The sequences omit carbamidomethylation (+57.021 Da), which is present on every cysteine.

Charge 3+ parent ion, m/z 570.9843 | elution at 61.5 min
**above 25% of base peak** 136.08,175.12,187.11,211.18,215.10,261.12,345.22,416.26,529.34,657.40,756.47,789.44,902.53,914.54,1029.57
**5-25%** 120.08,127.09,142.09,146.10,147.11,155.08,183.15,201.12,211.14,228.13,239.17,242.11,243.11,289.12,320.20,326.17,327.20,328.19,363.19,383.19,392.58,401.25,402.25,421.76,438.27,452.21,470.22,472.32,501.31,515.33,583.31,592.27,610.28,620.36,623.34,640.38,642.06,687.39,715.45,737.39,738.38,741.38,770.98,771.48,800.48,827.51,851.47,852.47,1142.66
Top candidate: DVLSGPLDSAVQLAGLR
Est. probability: 0.99
PTMs: none | Calculated mass: 1709.9312 Da | Precursor neutral mass: 1709.931 Da | Residues the ladder does not order: D1-V2, S4-G5, G15-L16
Peak labels:
mz,ion
127.09,internal-GP-CO
155.08,internal-GP
175.12,y_1
183.15,internal-PL-CO
187.11,a_2
201.12,internal-LS
211.14,internal-PL
215.10,b_2
228.13,internal-VQ
242.11,internal-SGP
326.17,internal-PLD
328.19,b_3
345.22,y_3
383.19,internal-GPLD
416.26,y_4
529.34,y_5
583.31,internal-PLDSAV
620.36,y_12 2+
640.38,y_6-NH3
657.40,y_6
756.47,y_7
789.44,y_16-H2O 2+
827.51,y_8
914.54,y_9
1029.57,y_10
1142.66,y_11

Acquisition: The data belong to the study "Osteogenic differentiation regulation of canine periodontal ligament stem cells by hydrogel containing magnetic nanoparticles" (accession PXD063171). organism=Canis lupus lupus. Proteolysis was carried out with trypsin. Which instrument? Q Exactive.